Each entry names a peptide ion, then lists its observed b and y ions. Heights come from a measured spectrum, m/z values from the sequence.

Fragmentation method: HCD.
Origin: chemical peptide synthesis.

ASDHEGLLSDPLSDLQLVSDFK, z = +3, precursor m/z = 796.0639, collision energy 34
m/z=147.113 ab=25 ann=y1
m/z=159.076 ab=3 ann=b2
m/z=205.108 ab=3 ann=y3 2+
m/z=294.181 ab=46 ann=y2
m/z=409.208 ab=12 ann=y3
m/z=411.162 ab=10 ann=b4
m/z=412.201 ab=3 ann=b8 2+
m/z=496.240 ab=51 ann=y4
m/z=513.230 ab=15 ann=b10 2+
m/z=540.205 ab=19 ann=b5
m/z=561.757 ab=12 ann=b11 2+
m/z=595.309 ab=33 ann=y5
m/z=597.226 ab=16 ann=b6
m/z=618.299 ab=5 ann=b12 2+
m/z=681.369 ab=7 ann=y12 2+
m/z=708.393 ab=36 ann=y6
m/z=710.310 ab=59 ann=b7
m/z=719.328 ab=7 ann=b14 2+
m/z=775.870 ab=4 ann=b15 2+
m/z=823.394 ab=38 ann=b8
m/z=836.451 ab=29 ann=y7
m/z=910.427 ab=12 ann=b9
m/z=949.535 ab=19 ann=y8
m/z=1025.453 ab=100 ann=b10
m/z=1064.562 ab=24 ann=y9
m/z=1122.506 ab=6 ann=b11
m/z=1151.594 ab=69 ann=y10
m/z=1235.590 ab=10 ann=b12
m/z=1264.678 ab=14 ann=y11
m/z=1322.622 ab=3 ann=b13
m/z=1361.731 ab=7 ann=y12
m/z=1437.649 ab=8 ann=b14

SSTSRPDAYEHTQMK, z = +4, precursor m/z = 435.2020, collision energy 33
m/z=136.075 ab=100 ann=Imm-Y
m/z=147.113 ab=50 ann=y1
m/z=175.071 ab=34 ann=b2
m/z=278.153 ab=32 ann=y2
m/z=322.663 ab=30 ann=y5 2+
m/z=387.184 ab=6 ann=y6 2+
m/z=406.212 ab=14 ann=y3
m/z=468.716 ab=6 ann=y7 2+
m/z=504.234 ab=7 ann=y8 2+
m/z=507.260 ab=61 ann=y4
m/z=521.912 ab=8 ann=y13 3+
m/z=550.923 ab=13 ann=y14 3+
m/z=561.748 ab=9 ann=y9 2+
m/z=610.274 ab=8 ann=y10 2+
m/z=644.318 ab=50 ann=y5
m/z=731.841 ab=14 ann=y12 2+
m/z=773.361 ab=29 ann=y6
m/z=1007.461 ab=18 ann=y8
m/z=1122.488 ab=7 ann=y9

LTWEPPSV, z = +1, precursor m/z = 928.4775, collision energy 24
m/z=302.171 ab=3 ann=y3
m/z=399.224 ab=100 ann=y4
m/z=401.218 ab=2 ann=b3
m/z=528.266 ab=4 ann=y5
m/z=530.261 ab=5 ann=b4
m/z=627.314 ab=3 ann=b5
m/z=714.346 ab=1 ann=y6
m/z=811.398 ab=4 ann=b7